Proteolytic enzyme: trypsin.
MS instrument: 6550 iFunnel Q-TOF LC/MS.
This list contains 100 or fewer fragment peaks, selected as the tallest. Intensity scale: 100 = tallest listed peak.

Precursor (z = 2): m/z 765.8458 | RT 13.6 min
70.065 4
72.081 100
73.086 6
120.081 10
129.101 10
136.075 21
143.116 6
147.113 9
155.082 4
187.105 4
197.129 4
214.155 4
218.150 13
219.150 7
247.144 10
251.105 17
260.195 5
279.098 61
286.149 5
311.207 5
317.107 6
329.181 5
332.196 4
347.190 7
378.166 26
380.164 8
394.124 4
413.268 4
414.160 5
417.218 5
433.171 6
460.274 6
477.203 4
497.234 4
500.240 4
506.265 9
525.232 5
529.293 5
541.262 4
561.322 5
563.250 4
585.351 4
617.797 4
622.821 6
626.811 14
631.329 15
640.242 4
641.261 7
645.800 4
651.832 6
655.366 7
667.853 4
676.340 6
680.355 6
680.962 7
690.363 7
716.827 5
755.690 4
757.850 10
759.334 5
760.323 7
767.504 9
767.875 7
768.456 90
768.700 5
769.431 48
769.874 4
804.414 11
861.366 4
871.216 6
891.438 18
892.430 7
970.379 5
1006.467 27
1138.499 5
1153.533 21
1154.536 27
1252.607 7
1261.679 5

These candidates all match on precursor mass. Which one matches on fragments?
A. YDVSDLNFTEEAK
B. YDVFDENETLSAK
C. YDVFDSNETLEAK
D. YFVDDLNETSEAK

YDVFDSNETLEAK, listed as C. Matched b and y ion counts: 8 for A, 10 for B, 16 for C and 6 for D.

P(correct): 0.99
Assigned peaks:
imm. V	72.081
imm. V isotope	73.086
imm. F	120.081
y(1)-H2O	129.101
imm. Y	136.075
y(1)	147.113
y(2)	218.150
internal VF-CO	219.150
internal VF	247.144
a(2)	251.105
b(2)	279.098
internal DSN	317.107
y(3)-H2O	329.181
y(3)	347.190
b(3)	378.166
y(4)	460.274
b(4)	525.232
y(5)	561.322
y(11)-H2O(2+)	617.797
y(11)(2+)	626.811
y(6)	690.363
y(7)	804.414
y(8)	891.438
b(8)	970.379
y(9)	1006.467
y(10)	1153.533
y(10) isotope	1154.536
y(11)	1252.607